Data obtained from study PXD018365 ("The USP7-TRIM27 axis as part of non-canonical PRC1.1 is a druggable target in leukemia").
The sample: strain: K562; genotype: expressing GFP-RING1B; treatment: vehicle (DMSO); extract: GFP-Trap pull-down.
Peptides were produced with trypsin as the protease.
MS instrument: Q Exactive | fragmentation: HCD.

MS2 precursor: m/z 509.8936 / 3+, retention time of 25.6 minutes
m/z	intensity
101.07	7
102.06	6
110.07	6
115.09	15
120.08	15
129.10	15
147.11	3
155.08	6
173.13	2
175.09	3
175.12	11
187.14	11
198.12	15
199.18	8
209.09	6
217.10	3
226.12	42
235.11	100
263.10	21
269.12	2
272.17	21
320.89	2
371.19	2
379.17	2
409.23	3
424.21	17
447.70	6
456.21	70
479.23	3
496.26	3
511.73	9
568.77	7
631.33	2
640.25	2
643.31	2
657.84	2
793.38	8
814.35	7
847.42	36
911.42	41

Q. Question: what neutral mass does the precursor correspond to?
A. M = (m/z − 1.00728) × 3 = 1526.659 Da.

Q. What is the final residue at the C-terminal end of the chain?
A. The residue is arginine (R).

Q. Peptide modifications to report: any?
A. Yes - oxidation on M9.

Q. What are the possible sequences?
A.
1) DFEPQPGNM[Oxidation]SHPR, confident

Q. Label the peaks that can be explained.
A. 175.12 = y1+; 272.17 = y2+; 409.23 = y3+; 496.26 = y4+; 379.17 = y6++; 911.42 = y8+; 456.21 = y8++; 568.77 = y10++; 263.10 = b2+; 479.23 = y4-NH3+; 847.42 = y8-CH4SO+; 424.21 = y8-CH4SO++; 447.70 = y8-NH3++; 511.73 = y9-NH3++; 235.11 = a2+; 155.08 = internal PG; 198.12 = internal PQ-CO; 226.12 = internal PQ; 269.12 = internal PGN; 640.25 = internal PGNM[Oxidation]SH; 101.07 = immonium Q; 102.06 = immonium E; 110.07 = immonium H; 120.08 = immonium F

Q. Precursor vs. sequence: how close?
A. +1.1 ppm, based on a calculated m/z of 509.8930.

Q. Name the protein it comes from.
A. Ubiquitin carboxyl-terminal hydrolase 7 (USP7, Q93009), residues 1062 to 1074.